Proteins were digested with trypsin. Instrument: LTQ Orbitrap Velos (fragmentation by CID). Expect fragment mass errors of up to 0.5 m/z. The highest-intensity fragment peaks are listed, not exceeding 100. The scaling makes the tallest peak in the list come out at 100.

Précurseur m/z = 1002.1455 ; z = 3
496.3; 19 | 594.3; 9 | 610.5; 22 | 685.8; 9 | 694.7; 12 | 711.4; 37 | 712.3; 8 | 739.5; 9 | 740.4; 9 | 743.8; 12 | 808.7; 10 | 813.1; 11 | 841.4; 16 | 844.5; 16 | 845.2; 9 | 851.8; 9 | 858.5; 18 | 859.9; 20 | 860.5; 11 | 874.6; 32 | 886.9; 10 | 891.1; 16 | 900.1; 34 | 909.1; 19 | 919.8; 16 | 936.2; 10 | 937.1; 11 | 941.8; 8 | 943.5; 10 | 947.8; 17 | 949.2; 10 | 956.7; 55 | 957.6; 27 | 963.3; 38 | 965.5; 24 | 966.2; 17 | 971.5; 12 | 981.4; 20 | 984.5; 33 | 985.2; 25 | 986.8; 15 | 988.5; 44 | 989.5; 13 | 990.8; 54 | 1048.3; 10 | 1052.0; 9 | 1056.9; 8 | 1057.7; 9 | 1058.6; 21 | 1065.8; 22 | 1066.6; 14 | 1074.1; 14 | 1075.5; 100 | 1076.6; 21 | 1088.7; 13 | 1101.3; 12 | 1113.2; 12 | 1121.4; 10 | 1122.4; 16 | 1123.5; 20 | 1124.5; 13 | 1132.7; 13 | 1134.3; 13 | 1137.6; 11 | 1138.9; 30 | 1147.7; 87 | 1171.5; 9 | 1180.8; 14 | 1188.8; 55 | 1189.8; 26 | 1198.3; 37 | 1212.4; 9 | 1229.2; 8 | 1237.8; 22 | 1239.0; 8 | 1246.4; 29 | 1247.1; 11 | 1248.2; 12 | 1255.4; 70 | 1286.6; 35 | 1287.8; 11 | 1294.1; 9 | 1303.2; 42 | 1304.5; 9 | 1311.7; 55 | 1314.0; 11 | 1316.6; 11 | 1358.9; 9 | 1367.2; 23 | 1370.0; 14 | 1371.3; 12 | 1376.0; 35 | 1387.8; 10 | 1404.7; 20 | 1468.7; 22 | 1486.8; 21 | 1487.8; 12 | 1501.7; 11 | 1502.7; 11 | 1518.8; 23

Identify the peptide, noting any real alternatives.
DIHDLSVDDLYTVNSEISNYTNIQHV
Confidence in the match: very strong

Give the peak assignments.
1075.5 is y9, 1147.7 is b20++, 1255.4 is b22++, 956.7 is b17-H2O++, 1311.7 is b23++, 1188.8 is y10, 988.5 is y8, 963.3 is b25+++, 711.4 is y6, 1198.3 is b21++, 1286.6 is b11, 1376.0 is b24++, 900.1 is b16-H2O++, 874.6 is y7, 1189.8 is y10 13C, 965.5 is b17++, 1518.8 is y13, 610.5 is y5, 1486.8 is b13, 1076.6 is y9 13C, 1404.7 is y12, 859.9 is y15++, 1123.5 is b10, 909.1 is b16++, 496.3 is y4, 844.5 is b15++, 1124.5 is b10 13C, 989.5 is y8 13C, 1487.8 is b13 13C, 743.8 is b13++, 1113.2 is y19++, 1287.8 is b11 13C, 594.3 is b5, 941.8 is y16++, 712.3 is y6 13C

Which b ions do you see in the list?
b5, b10, b11, b13, b15, b16, b17, b20, b21, b22, b23, b24 and b25.

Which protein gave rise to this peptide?
Oxidative stress glutamate synthase (CD630_08280, Q18A21), residues 455 to 480.